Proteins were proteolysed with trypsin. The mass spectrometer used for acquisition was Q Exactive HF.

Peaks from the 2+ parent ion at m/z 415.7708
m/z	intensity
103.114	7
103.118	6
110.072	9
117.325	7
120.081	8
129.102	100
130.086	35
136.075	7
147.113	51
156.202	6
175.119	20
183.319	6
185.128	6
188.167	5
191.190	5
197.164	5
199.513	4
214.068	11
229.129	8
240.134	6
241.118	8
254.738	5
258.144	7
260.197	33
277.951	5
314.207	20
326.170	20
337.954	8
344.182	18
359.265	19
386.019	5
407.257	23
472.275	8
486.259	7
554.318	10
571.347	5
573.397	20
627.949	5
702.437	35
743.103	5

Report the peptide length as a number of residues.
7 residues.

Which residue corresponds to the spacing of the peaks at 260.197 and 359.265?
The match is valine (V): gap 99.068, residue mass 99.068.

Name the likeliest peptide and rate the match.
KETIVLK (99%)

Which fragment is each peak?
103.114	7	n/a
103.118	6	n/a
110.072	9	n/a
117.325	7	n/a
120.081	8	n/a
129.102	100	y1-H2O
130.086	35	y1-NH3
136.075	7	n/a
147.113	51	y1
156.202	6	n/a
175.119	20	n/a
183.319	6	n/a
185.128	6	n/a
188.167	5	n/a
191.190	5	n/a
197.164	5	n/a
199.513	4	n/a
214.068	11	n/a
229.129	8	n/a
240.134	6	b2-H2O
241.118	8	b2-NH3
254.738	5	n/a
258.144	7	b2
260.197	33	y2
277.951	5	n/a
314.207	20	TIV internal
326.170	20	ETI-H2O internal
337.954	8	n/a
344.182	18	ETI internal
359.265	19	y3
386.019	5	n/a
407.257	23	precursor-NH3++
472.275	8	b4
486.259	7	n/a
554.318	10	b5-NH3
571.347	5	b5
573.397	20	y5
627.949	5	n/a
702.437	35	y6
743.103	5	n/a

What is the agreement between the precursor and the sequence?
Theoretical m/z = 415.7709, thus error = -0.3 ppm.

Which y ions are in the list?
y1, y2, y3, y5 and y6.

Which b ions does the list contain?
b2, b4 and b5.

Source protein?
Rho GDP-dissociation inhibitor 2 (ARHGDIB, P52566), residues 96 to 102; the same sequence is also encoded elsewhere (other genes: 1).